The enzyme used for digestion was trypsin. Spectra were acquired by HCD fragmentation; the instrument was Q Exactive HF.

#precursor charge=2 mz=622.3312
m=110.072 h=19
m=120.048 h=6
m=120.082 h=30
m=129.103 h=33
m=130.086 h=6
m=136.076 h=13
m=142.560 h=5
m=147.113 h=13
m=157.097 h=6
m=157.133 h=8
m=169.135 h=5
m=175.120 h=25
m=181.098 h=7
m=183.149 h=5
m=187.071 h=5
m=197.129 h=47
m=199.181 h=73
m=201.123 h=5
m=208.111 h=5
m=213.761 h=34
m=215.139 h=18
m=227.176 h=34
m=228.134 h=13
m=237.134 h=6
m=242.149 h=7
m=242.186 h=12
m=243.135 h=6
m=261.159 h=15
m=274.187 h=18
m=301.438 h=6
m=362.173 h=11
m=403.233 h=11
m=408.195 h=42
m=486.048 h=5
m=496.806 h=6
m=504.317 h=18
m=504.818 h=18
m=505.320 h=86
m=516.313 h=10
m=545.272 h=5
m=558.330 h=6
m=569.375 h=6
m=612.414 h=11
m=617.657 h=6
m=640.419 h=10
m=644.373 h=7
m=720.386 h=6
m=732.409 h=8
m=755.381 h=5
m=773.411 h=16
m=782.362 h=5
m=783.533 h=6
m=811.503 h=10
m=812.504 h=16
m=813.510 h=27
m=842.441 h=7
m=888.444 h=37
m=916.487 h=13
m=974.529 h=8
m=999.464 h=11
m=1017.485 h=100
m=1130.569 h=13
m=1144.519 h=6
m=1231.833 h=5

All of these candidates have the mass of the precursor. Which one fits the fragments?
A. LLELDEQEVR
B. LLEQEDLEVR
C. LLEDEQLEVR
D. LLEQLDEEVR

The answer is C, LLEDEQLEVR. Ion types: b and y; matched: 7 for A, 8 for B, 10 for C and 7 for D.

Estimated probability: 99%
Matched peaks: 175.120 -> y1+, 199.181 -> a2+, 227.176 -> b2+, 274.187 -> y2+, 403.233 -> y3+, 516.313 -> y4+, 644.373 -> y5+, 773.411 -> y6+, 888.444 -> y7+, 999.464 -> y8-H2O+, 1017.485 -> y8+, 1130.569 -> y9+